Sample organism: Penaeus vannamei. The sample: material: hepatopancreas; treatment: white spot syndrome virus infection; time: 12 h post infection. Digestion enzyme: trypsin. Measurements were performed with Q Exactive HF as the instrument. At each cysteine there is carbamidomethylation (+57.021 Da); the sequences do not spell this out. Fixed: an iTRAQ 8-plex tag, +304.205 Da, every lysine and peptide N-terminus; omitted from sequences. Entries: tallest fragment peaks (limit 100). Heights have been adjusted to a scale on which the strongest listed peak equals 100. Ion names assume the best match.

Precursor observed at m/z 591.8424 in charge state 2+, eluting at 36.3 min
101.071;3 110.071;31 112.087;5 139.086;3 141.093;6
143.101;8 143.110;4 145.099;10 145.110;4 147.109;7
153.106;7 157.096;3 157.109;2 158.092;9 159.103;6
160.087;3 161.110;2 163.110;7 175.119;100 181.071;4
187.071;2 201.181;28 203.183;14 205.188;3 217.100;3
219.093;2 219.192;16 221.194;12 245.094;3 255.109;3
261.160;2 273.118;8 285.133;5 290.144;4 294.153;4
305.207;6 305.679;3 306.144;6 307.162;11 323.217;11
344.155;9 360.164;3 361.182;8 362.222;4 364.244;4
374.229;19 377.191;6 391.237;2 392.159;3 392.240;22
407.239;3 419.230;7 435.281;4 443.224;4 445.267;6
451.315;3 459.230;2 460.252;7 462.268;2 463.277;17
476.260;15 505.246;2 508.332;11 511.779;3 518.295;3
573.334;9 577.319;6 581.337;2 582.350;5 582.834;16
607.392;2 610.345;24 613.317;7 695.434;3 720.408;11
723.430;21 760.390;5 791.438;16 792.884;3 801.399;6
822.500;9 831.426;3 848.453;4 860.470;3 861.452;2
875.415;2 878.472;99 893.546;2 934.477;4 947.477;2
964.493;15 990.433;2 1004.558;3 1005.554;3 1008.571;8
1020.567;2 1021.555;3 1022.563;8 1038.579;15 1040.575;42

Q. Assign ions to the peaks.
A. 175.119: y1 +R | 290.144: y2 +D | 361.182: y3 +A | 460.252: y4 +V | 573.334: y5 +L | 720.408: y6 +F | 791.438: y7 +A | 392.240: b1 +S | 463.277: b2 +A | 610.345: b3 +F | 723.430: b4 +L | 822.500: b5 +V | 893.546: b6 +A | 1008.571: b7 +D | 157.109: y1-H2O | 158.092: y1-NH3 | 273.118: y2-NH3 | 344.155: y3-NH3 | 443.224: y4-NH3 | 445.267: b2-H2O | 364.244: a1 | 435.281: a2 | 582.350: a3 | 695.434: a4 | 582.834: prec-H2O++ | 112.087: imm. R-NH3

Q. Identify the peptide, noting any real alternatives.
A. SAFLVADR
Estimated probability: 0.99
Lower-ranked matches: none in contention